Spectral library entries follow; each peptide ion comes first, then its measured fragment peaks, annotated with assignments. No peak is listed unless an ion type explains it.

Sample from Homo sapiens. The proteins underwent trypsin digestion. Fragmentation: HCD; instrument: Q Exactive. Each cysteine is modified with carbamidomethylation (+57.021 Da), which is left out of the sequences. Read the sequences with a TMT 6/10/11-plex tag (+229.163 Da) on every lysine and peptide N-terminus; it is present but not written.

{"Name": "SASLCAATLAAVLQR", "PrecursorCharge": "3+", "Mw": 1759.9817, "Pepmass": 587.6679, "mz": [133.04, 175.12, 185.13, 187.14, 215.14, 226.12, 230.17, 242.15, 244.13, 286.15, 286.18, 303.18, 317.20, 355.23, 357.21, 388.24, 399.23, 416.26, 447.28, 457.26, 475.27, 515.33, 570.34, 657.40, 720.39, 748.39, 770.49, 819.42, 871.54, 890.46, 924.56, 942.57, 973.50, 991.51, 995.60, 1013.61], "i": [34, 38, 6, 18, 8, 22, 42, 29, 7, 19, 10, 18, 8, 7, 7, 21, 16, 24, 9, 21, 100, 35, 16, 85, 18, 79, 40, 47, 39, 22, 8, 16, 45, 8, 6, 9], "ann": ["Imm-C(cam)", "y1", "int. LA", "int. TL-CO", "int. TL", "int. AAT-H2O", "tag ion", "int. LQ", "int. AAT", "y2-NH3", "int. ATL", "y2", "b1", "int. LAAV", "int. AATL", "b2", "y3-NH3", "y3", "a3", "b3-H2O", "b3", "y4", "b4-H2O", "y6", "a5", "b5", "y7", "b6", "y8", "b7", "y9-H2O", "y9", "b8-H2O", "b8", "y10-H2O", "y10"]}
Chance of being right: 0.99

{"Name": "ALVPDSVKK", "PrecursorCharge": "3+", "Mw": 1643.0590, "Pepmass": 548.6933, "mz": [213.09, 230.17, 273.21, 301.21, 367.27, 376.28, 386.30, 414.29, 460.32, 485.37, 513.36, 566.36, 615.90, 672.44, 725.44, 733.53, 756.45, 812.47, 919.64, 1131.71], "i": [4, 100, 19, 45, 3, 34, 15, 97, 96, 15, 62, 62, 19, 3, 37, 4, 4, 3, 10, 38], "ann": ["int. PD", "tag ion", "a1", "b1", "y2^2+", "y1", "a2", "b2", "y4^2+", "a3", "b3", "y6^2+", "y7^2+", "y8^2+", "b5", "y2", "int. PDSVK", "b6", "y4", "y6"]}
Chance of being right: 0.99

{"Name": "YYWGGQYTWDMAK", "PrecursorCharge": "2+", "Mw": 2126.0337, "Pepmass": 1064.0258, "mz": [136.08, 159.09, 230.17, 322.16, 350.15, 365.24, 376.28, 393.23, 403.16, 447.31, 528.30, 556.30, 578.35, 693.38, 714.38, 742.38, 799.40, 856.42, 879.46, 956.48, 980.51, 984.48, 1119.55, 1143.57, 1147.54, 1230.58, 1248.59, 1271.63, 1328.66, 1385.68, 1549.70, 1571.76, 1734.81], "i": [4, 6, 100, 2, 3, 26, 35, 58, 3, 20, 17, 45, 42, 15, 11, 15, 10, 9, 12, 9, 11, 15, 4, 7, 8, 2, 6, 2, 4, 8, 11, 5, 3], "ann": ["Imm-Y", "Imm-W", "tag ion", "int. YW-CO", "int. YW", "a1", "y1", "b1", "int. TWD", "y2", "a2", "b2", "y3", "y4", "a3", "b3", "b4", "b5", "y5", "a6", "y6", "b6", "a7", "y7", "b7", "b8-H2O", "b8", "y8", "y9", "y10", "b10", "y11", "y12"]}
Chance of being right: 0.99

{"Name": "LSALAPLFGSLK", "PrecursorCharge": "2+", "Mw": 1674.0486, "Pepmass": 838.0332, "mz": [120.08, 183.15, 211.14, 230.17, 272.16, 315.26, 343.26, 376.28, 402.29, 430.29, 473.33, 483.31, 489.36, 501.33, 576.39, 586.42, 614.41, 633.41, 657.45, 685.45, 780.48, 782.49, 829.03, 893.57, 895.58, 990.62, 1061.66, 1174.75, 1186.71, 1245.78, 1332.81], "i": [10, 4, 8, 97, 3, 27, 37, 45, 5, 47, 23, 8, 21, 90, 17, 19, 94, 30, 4, 82, 26, 4, 3, 4, 9, 100, 27, 4, 4, 4, 16], "ann": ["Imm-F", "int. PL-CO", "int. PL", "tag ion", "int. SAL", "a1", "b1", "y1", "a2", "b2", "a3", "b3-H2O", "y2", "b3", "y3", "a4", "b4", "y4", "a5", "b5", "y5", "b6", "p-H2O^2+", "y6", "b7", "y7", "y8", "y9", "b10", "y10", "y11"]}
Chance of being right: 0.99